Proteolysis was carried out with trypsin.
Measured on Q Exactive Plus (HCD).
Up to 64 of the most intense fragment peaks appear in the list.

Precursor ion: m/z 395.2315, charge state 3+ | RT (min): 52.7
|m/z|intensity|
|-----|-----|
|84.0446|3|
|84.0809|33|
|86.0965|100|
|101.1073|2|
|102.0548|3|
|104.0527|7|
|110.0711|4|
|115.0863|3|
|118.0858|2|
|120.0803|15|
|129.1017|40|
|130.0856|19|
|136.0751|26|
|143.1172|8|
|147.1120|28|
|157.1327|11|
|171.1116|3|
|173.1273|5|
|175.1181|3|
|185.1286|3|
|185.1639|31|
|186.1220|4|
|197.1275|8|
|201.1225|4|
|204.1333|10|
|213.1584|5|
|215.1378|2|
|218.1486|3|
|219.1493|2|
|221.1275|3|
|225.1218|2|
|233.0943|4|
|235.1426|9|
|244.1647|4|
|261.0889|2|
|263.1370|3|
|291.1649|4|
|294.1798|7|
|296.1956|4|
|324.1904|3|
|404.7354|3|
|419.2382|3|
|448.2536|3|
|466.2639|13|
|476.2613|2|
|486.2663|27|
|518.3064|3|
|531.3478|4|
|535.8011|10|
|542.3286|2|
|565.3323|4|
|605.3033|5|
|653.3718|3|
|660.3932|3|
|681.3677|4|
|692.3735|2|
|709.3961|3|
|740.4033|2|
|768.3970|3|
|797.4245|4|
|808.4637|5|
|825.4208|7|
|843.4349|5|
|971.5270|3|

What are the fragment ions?
86.0965 imm(L/I) | 129.1017 y1-H2O | 84.0809 imm(K-NH3) | 185.1639 a2 | 147.1120 y1 | 486.2663 y8++ | 136.0751 imm(Y) | 130.0856 y1-NH3 | 204.1333 y2 | 535.8011 y9++ | 235.1426 internal VY-CO | 213.1584 b2 | 808.4637 y7 | 186.1220 y2-H2O | 291.1649 y3 | 419.2382 internal YVR | 709.3961 y6 | 971.5270 y8 | 518.3064 internal VYVR | 404.7354 y7++ | 263.1370 internal VY | 101.1073 imm(K) | 692.3735 y6-NH3

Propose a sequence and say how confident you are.
- LVYVRVYSGK (confidence 99%)

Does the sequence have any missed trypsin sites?
Cleavage was missed after R5, for a total of 1.

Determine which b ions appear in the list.
b2.